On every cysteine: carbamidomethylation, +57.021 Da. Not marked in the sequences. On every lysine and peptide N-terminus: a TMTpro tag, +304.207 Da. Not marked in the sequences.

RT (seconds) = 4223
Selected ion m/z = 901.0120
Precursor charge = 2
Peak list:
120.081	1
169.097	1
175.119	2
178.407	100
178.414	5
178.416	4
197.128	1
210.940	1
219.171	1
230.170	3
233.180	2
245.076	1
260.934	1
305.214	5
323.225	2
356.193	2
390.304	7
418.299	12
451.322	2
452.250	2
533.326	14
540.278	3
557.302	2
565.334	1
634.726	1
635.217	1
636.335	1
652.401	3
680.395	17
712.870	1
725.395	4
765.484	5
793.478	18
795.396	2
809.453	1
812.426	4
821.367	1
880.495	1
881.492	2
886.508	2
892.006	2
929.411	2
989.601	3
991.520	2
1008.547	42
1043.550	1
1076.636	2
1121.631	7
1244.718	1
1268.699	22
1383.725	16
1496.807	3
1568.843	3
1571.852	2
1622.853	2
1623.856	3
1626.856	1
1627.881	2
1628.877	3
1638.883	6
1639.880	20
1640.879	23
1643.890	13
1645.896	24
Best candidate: IDFIPVSPAPSPTR
Conf.: 0.99
Mods: only the fixed ones
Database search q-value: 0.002
From protein: PPP2R1A-PPP2R2A-interacting phosphatase regulator 1 (PABIR1, Q96E09)
Position in protein: 137-150
Peak assignments: 120.08 = imm(F), 169.10 = int. PA, 175.12 = y1, 197.13 = int. PV, 305.21 = whole tag, 356.19 = y3-17, 390.30 = a1, 418.30 = b1, 452.25 = int. PVSPA, 533.33 = b2, 540.28 = y5-17, 557.30 = y5, 652.40 = a3, 680.40 = b3, 725.40 = y7, 765.48 = a4, 793.48 = b4, 795.40 = y8-17, 812.43 = y8, 892.01 = prec-18(2+), 989.60 = b6, 991.52 = y10-17, 1008.55 = y10, 1076.64 = b7, 1121.63 = y11, 1244.72 = b9, 1268.70 = y12, 1383.73 = y13

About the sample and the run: This one is from Homo sapiens. Sample conditions: strain: HCT116; material: cell lysate; extract: soluble fraction after 48-58 °C heat gradient; multiplexed treatments: water control, O-acetyl-ADP-ribose, ADP-ribose, nicotinamide, NAD, AMP (1 mM each). Proteins were digested with trypsin. The instrument was Orbitrap Fusion Lumos, and the fragmentation method was HCD.